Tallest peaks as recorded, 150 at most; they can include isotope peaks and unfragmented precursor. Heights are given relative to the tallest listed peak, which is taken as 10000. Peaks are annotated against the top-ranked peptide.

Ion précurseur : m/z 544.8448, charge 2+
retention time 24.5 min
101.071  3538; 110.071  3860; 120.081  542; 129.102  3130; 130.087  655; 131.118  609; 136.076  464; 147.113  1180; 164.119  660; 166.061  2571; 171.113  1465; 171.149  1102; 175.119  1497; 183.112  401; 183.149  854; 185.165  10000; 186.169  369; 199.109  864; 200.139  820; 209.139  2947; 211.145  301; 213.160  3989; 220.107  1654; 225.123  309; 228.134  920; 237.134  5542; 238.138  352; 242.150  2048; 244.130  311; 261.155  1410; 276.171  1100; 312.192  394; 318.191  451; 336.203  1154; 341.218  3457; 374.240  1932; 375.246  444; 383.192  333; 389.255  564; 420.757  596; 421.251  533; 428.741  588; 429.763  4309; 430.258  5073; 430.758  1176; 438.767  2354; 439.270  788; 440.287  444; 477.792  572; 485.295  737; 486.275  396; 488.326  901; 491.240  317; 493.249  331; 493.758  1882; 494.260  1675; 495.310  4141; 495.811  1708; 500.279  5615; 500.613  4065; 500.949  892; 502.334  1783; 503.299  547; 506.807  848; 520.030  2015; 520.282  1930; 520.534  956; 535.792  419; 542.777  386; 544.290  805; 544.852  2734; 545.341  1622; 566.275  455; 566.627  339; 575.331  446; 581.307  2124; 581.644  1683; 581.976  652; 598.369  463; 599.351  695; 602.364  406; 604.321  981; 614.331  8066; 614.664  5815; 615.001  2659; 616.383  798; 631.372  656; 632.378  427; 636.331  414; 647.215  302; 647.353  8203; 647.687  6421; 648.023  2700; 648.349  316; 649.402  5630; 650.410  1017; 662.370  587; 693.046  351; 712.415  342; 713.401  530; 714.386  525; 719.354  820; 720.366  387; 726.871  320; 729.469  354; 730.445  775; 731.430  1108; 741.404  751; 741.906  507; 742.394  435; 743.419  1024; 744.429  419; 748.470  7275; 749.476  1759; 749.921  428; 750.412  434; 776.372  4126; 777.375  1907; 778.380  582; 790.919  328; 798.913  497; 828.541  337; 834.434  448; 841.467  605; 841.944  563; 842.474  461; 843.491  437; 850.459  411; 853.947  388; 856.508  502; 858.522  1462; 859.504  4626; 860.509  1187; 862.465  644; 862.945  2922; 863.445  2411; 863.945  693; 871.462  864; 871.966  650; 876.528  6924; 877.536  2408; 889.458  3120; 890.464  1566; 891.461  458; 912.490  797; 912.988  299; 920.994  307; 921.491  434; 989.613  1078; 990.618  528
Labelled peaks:
y1 147.113
y2 261.155
y3 374.240
y4 502.334
y5 649.402
y6 748.470
y7 876.528
y7^2 438.767
y8 989.613
y8^2 495.310
b2 213.160
b3 341.218
b4 440.287
b7 828.541
y1-H2O 129.102
y1-NH3 130.087
y2-NH3 244.130
y7-NH3 859.504
y7-NH3^2 430.258
a2 185.165
internal FKL 389.255
internal VFKL 488.326
internal QVFK 503.299
imm(Q) 101.071
imm(F) 120.081
a2+i 186.169
y3+i 375.246
y7-NH3^2+i 430.758
y7^2+i 439.270
y8^2+i 495.811
y5+i 650.410
y6+i 749.476
y7-NH3+i 860.509
y7+i 877.536
y8+i 990.618
Best hit: VLQVFKLNK [firm]
Mods: none; Chemical formula: C52H89N13O12; Error: -0.3 ppm; Matched intensity: 36%; Cleavages seen: 8 of 8; Organism: Akkermansia muciniphila; Measured neutral mass: 1087.675 Da
Likely co-fragmented peptide: VHVVGADGTGRDRIPAWITR/4 at m/z 544.80, with y1 175.119, b2 237.134, b3 336.203, y4 575.331, y6 743.419, y7 856.508

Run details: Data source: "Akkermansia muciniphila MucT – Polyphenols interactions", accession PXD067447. The sample under study is from Akkermansia muciniphila ATCC BAA-835. Sample conditions: strain: MucT (ATCC BAA-835); material: cells; medium: basal medium; treatment: vehicle control; time: 21 h. Digestion protease: trypsin. Peptides were fragmented with HCD and the spectra were recorded on Orbitrap Exploris 480.